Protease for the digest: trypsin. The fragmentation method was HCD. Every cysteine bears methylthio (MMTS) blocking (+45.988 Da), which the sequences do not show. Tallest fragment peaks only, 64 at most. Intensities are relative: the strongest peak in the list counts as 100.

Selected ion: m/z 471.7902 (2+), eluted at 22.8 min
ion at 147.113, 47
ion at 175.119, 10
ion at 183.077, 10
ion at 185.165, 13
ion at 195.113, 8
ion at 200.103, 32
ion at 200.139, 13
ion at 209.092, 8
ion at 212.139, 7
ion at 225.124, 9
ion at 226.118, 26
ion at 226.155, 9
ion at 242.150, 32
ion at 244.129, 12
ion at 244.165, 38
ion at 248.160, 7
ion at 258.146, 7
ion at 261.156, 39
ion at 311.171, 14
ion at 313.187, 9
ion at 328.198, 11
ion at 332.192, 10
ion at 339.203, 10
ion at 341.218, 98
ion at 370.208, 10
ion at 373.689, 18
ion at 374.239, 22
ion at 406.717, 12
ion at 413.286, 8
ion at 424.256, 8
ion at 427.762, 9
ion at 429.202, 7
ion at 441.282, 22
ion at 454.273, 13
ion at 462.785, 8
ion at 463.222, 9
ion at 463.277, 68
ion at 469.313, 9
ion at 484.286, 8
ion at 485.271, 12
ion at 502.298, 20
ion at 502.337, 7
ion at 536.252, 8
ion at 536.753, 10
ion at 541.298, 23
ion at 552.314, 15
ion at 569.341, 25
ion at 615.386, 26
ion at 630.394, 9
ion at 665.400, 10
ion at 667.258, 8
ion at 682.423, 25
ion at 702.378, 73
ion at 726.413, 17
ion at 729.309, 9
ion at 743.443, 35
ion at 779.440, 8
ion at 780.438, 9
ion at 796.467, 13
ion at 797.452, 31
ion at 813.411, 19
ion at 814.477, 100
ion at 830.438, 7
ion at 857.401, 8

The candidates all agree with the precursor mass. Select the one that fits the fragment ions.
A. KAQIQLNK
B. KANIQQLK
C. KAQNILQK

Final answer: A, KAQIQLNK. Count of matched b and y ions: 13 for A, 5 for B and 7 for C.

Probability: 0.99
Ion assignments: 147.113: y1+, 200.103: internal AQ, 200.139: b2+, 212.139: b4-H2O++, 242.150: internal QI, 244.129: y2-NH3+, 261.156: y2+, 311.171: b3-NH3+, 313.187: internal AQI, 328.198: b3+, 370.208: internal QIQ, 374.239: y3+, 413.286: a4+, 424.256: b4-NH3+, 441.282: b4+, 462.785: parent-H2O++, 463.277: parent-NH3++, 484.286: y4-H2O+, 485.271: y4-NH3+, 502.298: y4+, 552.314: b5-NH3+, 569.341: b5+, 615.386: y5+, 665.400: b6-NH3+, 682.423: b6+, 726.413: y6-NH3+, 743.443: y6+, 779.440: b7-NH3+, 796.467: b7+, 797.452: y7-NH3+, 814.477: y7+